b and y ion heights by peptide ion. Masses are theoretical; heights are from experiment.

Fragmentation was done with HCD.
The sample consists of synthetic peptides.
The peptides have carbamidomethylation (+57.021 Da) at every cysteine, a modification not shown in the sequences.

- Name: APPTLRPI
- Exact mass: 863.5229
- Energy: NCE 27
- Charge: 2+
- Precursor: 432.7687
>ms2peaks
(132.102, 1) = y1
(169.097, 19) = b2
(229.155, 1) = y2
(266.150, 1) = b3
(348.724, 12) = y6^2
(367.198, 1) = b4
(385.256, 1) = y3
(397.250, 44) = y7^2
(498.340, 2) = y4
(599.388, 7) = y5
(636.383, 1) = b6
(696.440, 100) = y6
(793.493, 2) = y7

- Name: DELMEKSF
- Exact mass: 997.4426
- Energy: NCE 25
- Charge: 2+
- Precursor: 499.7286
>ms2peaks
(166.086, 30) = y1
(245.077, 100) = b2
(253.118, 7) = y2
(321.152, 1) = y5^2
(358.161, 32) = b3
(377.694, 20) = y6^2
(381.213, 16) = y3
(489.201, 5) = b4
(510.256, 34) = y4
(618.244, 2) = b5
(641.296, 73) = y5
(754.380, 68) = y6
(833.371, 8) = b7

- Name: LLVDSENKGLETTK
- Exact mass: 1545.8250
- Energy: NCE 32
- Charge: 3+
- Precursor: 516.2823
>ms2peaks
(147.113, 15) = y1
(227.175, 29) = b2
(248.160, 8) = y2
(326.244, 1) = b3
(349.208, 10) = y3
(445.751, 6) = y8^2
(478.251, 5) = y4
(510.272, 3) = y9^2
(553.788, 38) = y10^2
(591.335, 3) = y5
(611.302, 46) = y11^2
(648.356, 19) = y6
(660.836, 100) = y12^2
(717.378, 31) = y13^2
(776.451, 5) = y7
(890.494, 6) = y8
(1019.537, 2) = y9
(1106.569, 6) = y10
(1221.596, 6) = y11

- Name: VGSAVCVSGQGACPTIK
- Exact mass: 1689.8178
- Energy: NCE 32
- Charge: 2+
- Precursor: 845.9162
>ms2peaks
(147.113, 15) = y1
(157.097, 13) = b2
(244.129, 23) = b3
(260.197, 9) = y2
(315.166, 80) = b4
(361.245, 6) = y3
(414.235, 24) = b5
(458.297, 90) = y4
(574.265, 18) = b6
(618.328, 30) = y5
(673.334, 5) = b7
(689.365, 11) = y6
(746.387, 40) = y7
(767.871, 8) = y15^2
(817.387, 4) = b9
(874.445, 8) = y8
(931.467, 46) = y9
(1018.499, 100) = y10
(1117.567, 37) = y11
(1277.598, 61) = y12
(1376.666, 15) = y13

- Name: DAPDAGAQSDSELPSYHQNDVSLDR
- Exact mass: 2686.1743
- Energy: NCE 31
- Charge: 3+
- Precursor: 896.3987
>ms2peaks
(175.119, 25) = y1
(187.071, 11) = b2
(284.124, 44) = b3
(290.146, 4) = y2
(399.151, 11) = b4
(403.230, 3) = y3
(470.188, 24) = b5
(490.262, 17) = y4
(527.210, 16) = b6
(542.263, 17) = y9^2
(589.330, 27) = y5
(598.247, 17) = b7
(623.794, 8) = y10^2
(667.310, 6) = y11^2
(704.357, 6) = y6
(715.837, 100) = y12^2
(726.305, 6) = b8
(772.379, 26) = y13^2
(818.400, 20) = y7
(836.900, 4) = y14^2
(880.416, 29) = y15^2
(937.929, 14) = y16^2
(946.459, 29) = y8
(981.445, 44) = y17^2
(1045.475, 21) = y18^2
(1080.993, 13) = y19^2
(1083.518, 26) = y9
(1109.504, 34) = y20^2
(1145.023, 20) = y21^2
(1202.536, 14) = y22^2
(1246.581, 7) = y10
(1251.062, 6) = y23^2
(1333.613, 9) = y11
(1430.666, 71) = y12
(1543.750, 7) = y13

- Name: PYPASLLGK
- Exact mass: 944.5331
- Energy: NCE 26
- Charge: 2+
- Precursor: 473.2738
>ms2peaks
(147.113, 1) = y1
(204.134, 2) = y2
(261.123, 25) = b2
(317.218, 3) = y3
(343.216, 19) = y7^2
(358.176, 1) = b3
(424.747, 3) = y8^2
(429.213, 1) = b4
(430.302, 1) = y4
(516.245, 1) = b5
(517.334, 4) = y5
(588.372, 4) = y6
(629.329, 1) = b6
(685.424, 100) = y7
(742.413, 1) = b7
(799.435, 1) = b8
(848.488, 7) = y8

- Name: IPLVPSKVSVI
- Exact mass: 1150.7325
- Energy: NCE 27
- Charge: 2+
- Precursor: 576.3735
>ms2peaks
(132.102, 13) = y1
(211.144, 44) = b2
(324.228, 29) = b3
(365.229, 12) = y7^2
(423.297, 28) = b4
(519.832, 55) = y10^2
(729.451, 100) = y7
(828.519, 15) = y8

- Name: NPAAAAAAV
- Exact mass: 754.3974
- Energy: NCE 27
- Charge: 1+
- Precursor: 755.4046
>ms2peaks
(189.123, 1) = y2
(212.103, 13) = b2
(260.160, 1) = y3
(283.140, 15) = b3
(331.198, 1) = y4
(354.177, 41) = b4
(402.235, 2) = y5
(425.214, 61) = b5
(473.272, 3) = y6
(496.251, 93) = b6
(544.309, 1) = y7
(567.289, 100) = b7
(638.326, 62) = b8
(641.362, 6) = y8